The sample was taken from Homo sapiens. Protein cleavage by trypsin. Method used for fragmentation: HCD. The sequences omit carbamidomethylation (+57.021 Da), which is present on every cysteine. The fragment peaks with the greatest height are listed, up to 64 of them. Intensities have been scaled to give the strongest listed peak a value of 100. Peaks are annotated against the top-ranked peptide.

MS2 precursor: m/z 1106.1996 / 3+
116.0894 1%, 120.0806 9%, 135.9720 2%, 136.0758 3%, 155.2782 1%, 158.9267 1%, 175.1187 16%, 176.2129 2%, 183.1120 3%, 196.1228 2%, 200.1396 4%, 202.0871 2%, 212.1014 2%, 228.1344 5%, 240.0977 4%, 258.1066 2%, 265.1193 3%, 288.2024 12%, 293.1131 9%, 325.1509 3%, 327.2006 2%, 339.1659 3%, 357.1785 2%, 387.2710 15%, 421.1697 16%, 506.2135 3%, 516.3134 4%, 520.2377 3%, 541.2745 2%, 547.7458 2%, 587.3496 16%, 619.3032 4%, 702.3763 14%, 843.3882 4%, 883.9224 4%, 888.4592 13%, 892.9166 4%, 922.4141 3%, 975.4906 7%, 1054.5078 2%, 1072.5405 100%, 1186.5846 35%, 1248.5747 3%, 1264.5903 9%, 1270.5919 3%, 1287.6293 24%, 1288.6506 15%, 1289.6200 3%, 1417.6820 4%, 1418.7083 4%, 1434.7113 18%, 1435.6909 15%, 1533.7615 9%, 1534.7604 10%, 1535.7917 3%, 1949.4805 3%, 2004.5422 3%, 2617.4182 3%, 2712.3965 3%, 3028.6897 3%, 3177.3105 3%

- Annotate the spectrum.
  imm F 120.0806; imm Y 136.0758; y_1 175.1187; a_2 200.1396; internal PN 212.1014; b_2 228.1344; internal EQ-H2O 240.0977; internal EQ 258.1066; internal YE-CO 265.1193; y_2 288.2024; internal YE 293.1131; b_3-H2O 325.1509; internal QVV 327.2006; internal EQV-H2O 339.1659; internal EQV 357.1785; y_3 387.2710; internal YEQ 421.1697; y_4 516.3134; internal YEQV 520.2377; y_5 587.3496; y_6 702.3763; y_7 888.4592; y_8 975.4906; y_9 1072.5405; y_10 1186.5846; b_12 1264.5903; y_11 1287.6293; y_12-NH3 1417.6820; y_12 1434.7113; y_25-NH3 2+ 1435.6909; y_13 1533.7615; y_13 13C 1534.7604

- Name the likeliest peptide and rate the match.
  QVDSPNHSGQTLYEQVVFTNPSWDAEVIR (secure, 99%)

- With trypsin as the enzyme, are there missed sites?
  No missed sites.

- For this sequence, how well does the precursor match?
  Compared with the calculated m/z (1106.2005), the error amounts to -0.8 ppm.

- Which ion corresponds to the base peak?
  Ion: y_9. m/z: 1072.5405. Corresponds to the last 9 residues (PSWDAEVIR), charge 1+.